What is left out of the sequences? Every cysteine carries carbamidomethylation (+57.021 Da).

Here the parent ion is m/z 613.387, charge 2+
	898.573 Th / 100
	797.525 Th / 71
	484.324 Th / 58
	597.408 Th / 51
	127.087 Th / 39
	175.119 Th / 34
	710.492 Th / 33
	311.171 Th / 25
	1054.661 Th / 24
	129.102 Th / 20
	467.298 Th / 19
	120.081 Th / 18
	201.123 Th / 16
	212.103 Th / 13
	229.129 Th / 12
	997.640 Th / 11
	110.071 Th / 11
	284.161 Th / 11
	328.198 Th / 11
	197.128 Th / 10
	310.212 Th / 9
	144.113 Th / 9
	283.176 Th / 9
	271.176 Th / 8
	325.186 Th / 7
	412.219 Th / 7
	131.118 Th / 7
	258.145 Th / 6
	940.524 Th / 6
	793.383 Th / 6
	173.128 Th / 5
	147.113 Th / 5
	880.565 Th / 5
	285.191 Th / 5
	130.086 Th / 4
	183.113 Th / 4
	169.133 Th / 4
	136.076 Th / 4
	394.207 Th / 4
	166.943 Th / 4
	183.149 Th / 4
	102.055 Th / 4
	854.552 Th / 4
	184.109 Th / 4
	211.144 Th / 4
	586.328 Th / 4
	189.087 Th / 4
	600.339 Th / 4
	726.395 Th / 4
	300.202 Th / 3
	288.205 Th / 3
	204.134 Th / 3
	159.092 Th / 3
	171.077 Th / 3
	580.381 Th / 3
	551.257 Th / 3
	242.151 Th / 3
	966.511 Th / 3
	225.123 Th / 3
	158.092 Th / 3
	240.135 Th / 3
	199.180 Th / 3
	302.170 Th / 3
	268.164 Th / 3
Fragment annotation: [(144.113, "a1"), (158.092, "y1-NH3"), (169.133, "int PV-CO"), (171.077, "int TS-H2O"), (173.128, "int VT-CO"), (175.119, "y1"), (183.113, "int VT-H2O"), (183.149, "int LP-CO"), (189.087, "int TS"), (197.128, "int PV"), (201.123, "int VT"), (211.144, "int LP"), (212.103, "b2-NH3"), (229.129, "b2"), (240.135, "int GVT-H2O"), (258.145, "int GVT"), (271.176, "y2-NH3"), (284.161, "int TSI-H2O"), (288.205, "y2"), (300.202, "a3"), (302.170, "int TSI"), (310.212, "int LPV"), (311.171, "b3-NH3"), (328.198, "b3"), (412.219, "b4-NH3"), (467.298, "y4-NH3"), (484.324, "y4"), (580.381, "y5-NH3"), (597.408, "y5"), (710.492, "y6"), (797.525, "y7"), (880.565, "y8-H2O"), (898.573, "y8"), (997.640, "y9"), (1054.661, "y10")]
Peptide candidates:
* [Carbamyl]-KGVTSILPVLR, probability 0.99
Molecular formula: C55H100N16O15 | Intensity explained: 75% | Source protein: Stalled ribosome sensor GCN1 (GCN1, Q92616) | Taxon: Homo sapiens

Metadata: The biological source of the sample is Homo sapiens. Recorded for this sample: clinical group: histologically normal; time: adult; material: CD4+ T cells; extract: SDS-PAGE gel protein fractionation; method: gel fractionation, LTQ Orbitrap Velos; fraction: 40. The proteins underwent trypsin digestion. For these spectra the fragmentation method was HCD.